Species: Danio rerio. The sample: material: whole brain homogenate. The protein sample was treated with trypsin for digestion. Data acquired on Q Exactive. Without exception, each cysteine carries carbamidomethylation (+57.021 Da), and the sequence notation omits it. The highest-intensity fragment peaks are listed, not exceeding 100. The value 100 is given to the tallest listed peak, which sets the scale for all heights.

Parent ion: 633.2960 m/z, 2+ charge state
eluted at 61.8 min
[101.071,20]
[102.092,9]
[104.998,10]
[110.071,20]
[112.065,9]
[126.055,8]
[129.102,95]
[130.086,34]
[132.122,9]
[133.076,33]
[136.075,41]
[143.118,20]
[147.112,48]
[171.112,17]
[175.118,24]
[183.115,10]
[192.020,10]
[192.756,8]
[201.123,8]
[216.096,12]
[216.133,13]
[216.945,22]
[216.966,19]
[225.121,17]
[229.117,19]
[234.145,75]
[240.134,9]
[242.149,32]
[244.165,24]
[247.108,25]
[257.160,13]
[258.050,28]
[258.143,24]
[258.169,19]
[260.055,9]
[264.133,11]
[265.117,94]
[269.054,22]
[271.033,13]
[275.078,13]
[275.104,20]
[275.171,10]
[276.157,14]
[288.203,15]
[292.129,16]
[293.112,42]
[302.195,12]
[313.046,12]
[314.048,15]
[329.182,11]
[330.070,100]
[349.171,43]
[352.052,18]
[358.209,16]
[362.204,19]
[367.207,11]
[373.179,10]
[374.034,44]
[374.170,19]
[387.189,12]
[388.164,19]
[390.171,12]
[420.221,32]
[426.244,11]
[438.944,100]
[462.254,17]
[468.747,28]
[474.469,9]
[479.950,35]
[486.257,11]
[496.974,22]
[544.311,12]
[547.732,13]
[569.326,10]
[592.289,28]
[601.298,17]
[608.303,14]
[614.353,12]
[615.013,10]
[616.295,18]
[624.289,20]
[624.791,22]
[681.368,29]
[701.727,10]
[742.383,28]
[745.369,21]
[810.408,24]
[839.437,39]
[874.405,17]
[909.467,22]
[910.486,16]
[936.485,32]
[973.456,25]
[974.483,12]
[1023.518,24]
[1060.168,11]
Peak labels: 147.112 -> y1, 275.171 -> y2, 362.204 -> y3, 608.303 -> y5, 745.369 -> y6, 874.405 -> y7, 293.112 -> b2, 129.102 -> y1-H2O, 130.086 -> y1-NH3, 257.160 -> y2-H2O, 258.143 -> y2-NH3, 681.368 -> y6-CH4SO, 810.408 -> y7-CH4SO, 275.104 -> b2-H2O, 374.170 -> b3-H2O, 265.117 -> a2, 624.289 -> prec-H2O 2+, 101.071 -> imm(Q), 110.071 -> imm(H), 136.075 -> imm(Y), 624.791 -> prec-H2O 2+ isotope
Peptide candidates:
  EYVEHM[Oxidation]VSQK (prob. 99%)
Mods: oxidation on M6 | Elemental formula: C54H84N14O19S | Intensity explained: 30% | Organism: Danio rerio | Neutral mass: 1264.577 Da